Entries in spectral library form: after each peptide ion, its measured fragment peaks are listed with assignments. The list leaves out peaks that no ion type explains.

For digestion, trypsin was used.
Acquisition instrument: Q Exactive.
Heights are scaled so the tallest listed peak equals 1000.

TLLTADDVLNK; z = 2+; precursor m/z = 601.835
- [147.112] 24 y1
- [187.144] 1000 a2
- [215.139] 505 b2
- [261.155] 112 y2
- [374.239] 105 y3
- [403.147] 11 internal TADD
- [473.306] 44 y4
- [588.336] 39 y5
- [703.361] 64 y6
- [774.398] 150 y7
- [875.445] 297 y8
- [988.527] 235 y9
Confidence: 99%

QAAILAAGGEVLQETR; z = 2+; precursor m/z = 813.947
- [175.119] 379 y1
- [185.128] 69 internal AI
- [200.103] 221 b2
- [256.165] 60 internal AAI
- [271.140] 398 b3
- [276.167] 34 y2
- [366.212] 71 b4-H2O
- [367.197] 177 b4-NH3
- [384.223] 148 b4
- [804.937] 33 parent-H2O 2+
- [931.482] 124 y8
- [988.506] 758 y9
- [1059.542] 757 y10
- [1130.578] 1000 y11
- [1243.661] 772 y12
- [1356.748] 146 y13
- [1427.790] 64 y14
Confidence: 99%